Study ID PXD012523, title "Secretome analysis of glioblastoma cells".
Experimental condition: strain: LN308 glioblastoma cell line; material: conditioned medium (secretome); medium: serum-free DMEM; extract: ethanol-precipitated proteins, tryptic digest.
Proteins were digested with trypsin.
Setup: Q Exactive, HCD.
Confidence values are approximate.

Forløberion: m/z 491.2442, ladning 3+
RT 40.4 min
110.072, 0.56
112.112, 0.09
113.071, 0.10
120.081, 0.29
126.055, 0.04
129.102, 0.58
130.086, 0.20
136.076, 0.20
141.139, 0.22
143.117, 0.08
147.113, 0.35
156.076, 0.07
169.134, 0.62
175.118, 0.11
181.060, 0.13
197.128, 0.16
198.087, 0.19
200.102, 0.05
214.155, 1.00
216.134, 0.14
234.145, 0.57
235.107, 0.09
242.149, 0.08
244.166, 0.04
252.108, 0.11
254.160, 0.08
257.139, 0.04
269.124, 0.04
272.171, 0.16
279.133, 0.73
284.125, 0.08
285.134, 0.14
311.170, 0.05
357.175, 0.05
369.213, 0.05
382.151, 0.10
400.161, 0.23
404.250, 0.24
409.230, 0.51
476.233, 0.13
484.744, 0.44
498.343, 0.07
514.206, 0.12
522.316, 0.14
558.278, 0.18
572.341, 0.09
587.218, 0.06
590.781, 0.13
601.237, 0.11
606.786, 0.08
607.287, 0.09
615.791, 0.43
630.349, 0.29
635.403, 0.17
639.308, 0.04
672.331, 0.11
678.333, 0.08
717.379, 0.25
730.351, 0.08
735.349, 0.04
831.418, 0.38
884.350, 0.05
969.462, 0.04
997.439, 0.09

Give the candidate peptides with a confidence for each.
#1 (cam)-ALDFHNSPEGISK, probability 0.85
#2 another sequence or form, probability 0.15

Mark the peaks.
m/z 214.16: a2
m/z 129.10: y1-H2O
m/z 234.15: y2
m/z 110.07: Imm-H
m/z 484.74: y9++
m/z 615.79: y11++
m/z 831.42: y8
m/z 147.11: y1
m/z 120.08: Imm-F
m/z 630.35: y6
m/z 717.38: y7
m/z 404.25: y4
m/z 400.16: DFH internal
m/z 130.09: y1-NH3
m/z 558.28: y10++
m/z 285.13: FH internal
m/z 216.13: y2-H2O
m/z 476.23: y9-NH3++
m/z 514.21: DFHN internal
m/z 252.11: HN internal
m/z 672.33: y12++
m/z 607.29: y11-H2O++ iso1
m/z 284.13: PEG internal
m/z 606.79: y11-H2O++
m/z 242.15: b2
m/z 357.18: b3
m/z 257.14: FH-CO internal

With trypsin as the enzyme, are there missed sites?
None present.

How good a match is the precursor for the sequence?
With a calculated m/z of 491.2440, the error comes to +0.3 ppm.

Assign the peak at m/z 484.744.
At m/z 484.744 the ion is y9++, which denotes the last 9 residues (HNSPEGISK), charge 2+.

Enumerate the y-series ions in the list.
y1, y2, y4, y6, y7, y8, y9, y10, y11 and y12.